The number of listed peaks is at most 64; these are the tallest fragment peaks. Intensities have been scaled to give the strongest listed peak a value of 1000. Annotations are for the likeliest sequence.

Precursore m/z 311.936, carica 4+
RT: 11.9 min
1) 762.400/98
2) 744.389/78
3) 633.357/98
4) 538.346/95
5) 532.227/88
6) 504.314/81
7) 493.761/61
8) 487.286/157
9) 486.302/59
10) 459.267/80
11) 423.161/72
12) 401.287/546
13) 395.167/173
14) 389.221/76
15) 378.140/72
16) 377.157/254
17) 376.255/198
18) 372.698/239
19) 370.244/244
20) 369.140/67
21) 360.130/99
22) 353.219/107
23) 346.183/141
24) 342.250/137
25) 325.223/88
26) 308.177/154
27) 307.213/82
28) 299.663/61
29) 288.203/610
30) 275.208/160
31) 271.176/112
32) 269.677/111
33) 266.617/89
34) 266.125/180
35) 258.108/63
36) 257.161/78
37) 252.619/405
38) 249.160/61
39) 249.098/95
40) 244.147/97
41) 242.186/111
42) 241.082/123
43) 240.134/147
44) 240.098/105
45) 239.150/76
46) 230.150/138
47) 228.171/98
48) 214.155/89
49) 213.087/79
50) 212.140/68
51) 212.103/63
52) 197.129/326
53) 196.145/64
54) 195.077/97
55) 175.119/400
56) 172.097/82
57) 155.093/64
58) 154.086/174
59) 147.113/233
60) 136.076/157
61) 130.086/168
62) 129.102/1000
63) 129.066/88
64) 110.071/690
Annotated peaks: none
Leading candidate: no peptide assigned
Observed mass: 1243.715 Da

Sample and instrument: Organism(s): Homo sapiens. Fragmentation method: HCD.